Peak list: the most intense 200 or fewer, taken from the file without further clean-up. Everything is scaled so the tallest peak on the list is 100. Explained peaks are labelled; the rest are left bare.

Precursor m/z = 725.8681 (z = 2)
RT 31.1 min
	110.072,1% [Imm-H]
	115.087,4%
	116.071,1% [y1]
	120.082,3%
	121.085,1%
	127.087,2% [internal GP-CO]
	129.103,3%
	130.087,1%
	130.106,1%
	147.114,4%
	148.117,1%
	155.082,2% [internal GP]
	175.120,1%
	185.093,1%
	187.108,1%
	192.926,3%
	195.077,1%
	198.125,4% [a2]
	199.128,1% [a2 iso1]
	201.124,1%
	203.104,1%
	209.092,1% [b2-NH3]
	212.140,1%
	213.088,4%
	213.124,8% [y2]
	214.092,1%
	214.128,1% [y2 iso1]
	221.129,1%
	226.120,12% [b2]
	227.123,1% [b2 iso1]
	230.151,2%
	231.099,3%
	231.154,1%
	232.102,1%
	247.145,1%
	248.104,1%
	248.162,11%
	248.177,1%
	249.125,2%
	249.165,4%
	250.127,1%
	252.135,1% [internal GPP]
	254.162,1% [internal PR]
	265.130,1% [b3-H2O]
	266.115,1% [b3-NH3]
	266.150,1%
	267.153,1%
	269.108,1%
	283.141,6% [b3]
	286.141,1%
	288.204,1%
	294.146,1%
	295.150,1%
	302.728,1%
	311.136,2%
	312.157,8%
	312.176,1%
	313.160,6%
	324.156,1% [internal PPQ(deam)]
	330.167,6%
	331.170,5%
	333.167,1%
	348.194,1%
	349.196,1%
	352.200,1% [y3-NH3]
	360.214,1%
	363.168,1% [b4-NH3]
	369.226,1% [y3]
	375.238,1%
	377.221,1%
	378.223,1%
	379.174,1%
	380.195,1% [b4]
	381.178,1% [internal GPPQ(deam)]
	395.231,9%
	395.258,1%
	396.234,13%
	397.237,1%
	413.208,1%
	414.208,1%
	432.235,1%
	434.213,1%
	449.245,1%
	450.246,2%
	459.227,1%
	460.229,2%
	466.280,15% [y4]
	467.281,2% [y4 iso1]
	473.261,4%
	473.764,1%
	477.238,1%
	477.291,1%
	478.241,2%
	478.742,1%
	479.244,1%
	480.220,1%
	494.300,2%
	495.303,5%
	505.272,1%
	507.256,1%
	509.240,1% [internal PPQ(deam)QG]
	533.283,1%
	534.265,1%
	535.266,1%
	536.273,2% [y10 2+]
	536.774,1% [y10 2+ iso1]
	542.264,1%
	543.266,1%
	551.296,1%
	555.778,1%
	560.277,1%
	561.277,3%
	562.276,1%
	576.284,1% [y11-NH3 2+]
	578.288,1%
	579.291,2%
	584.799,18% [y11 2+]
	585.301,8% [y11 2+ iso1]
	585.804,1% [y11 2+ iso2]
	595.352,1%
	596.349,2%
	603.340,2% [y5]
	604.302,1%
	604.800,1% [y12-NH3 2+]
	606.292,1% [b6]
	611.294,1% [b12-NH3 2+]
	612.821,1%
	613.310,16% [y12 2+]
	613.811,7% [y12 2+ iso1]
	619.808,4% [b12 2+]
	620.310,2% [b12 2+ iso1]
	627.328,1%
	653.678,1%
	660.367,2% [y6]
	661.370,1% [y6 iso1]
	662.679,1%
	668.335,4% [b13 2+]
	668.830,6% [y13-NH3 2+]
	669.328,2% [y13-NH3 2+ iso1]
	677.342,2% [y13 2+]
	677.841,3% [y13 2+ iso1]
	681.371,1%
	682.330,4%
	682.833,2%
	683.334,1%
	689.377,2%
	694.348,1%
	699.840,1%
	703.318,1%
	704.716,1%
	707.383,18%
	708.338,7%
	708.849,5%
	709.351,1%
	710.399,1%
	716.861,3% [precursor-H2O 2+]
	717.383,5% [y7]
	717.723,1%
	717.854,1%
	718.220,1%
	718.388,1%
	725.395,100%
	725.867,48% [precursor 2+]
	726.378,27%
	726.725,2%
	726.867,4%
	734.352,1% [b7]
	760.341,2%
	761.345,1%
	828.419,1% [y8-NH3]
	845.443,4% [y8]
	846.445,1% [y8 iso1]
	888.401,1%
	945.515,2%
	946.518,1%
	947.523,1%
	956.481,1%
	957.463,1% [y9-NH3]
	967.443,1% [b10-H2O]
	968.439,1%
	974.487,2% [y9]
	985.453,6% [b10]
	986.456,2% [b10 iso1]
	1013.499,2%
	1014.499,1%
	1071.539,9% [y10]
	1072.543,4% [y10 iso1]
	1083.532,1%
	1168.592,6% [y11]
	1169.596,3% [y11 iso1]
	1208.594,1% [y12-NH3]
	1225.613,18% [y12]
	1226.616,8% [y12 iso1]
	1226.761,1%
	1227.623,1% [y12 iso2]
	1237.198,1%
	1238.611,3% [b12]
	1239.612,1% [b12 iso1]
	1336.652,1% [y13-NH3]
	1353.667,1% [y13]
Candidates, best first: {"PQGPPQ(deam)QGGHPRPP": "99%"}
Formula: C63H95N21O19
Protein's organism: Homo sapiens
Measured neutral mass: 1449.722 Da

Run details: Taxonomy: Homo sapiens. Recorded for this sample: material: saliva; clinical group: healthy. The fragmentation method was HCD.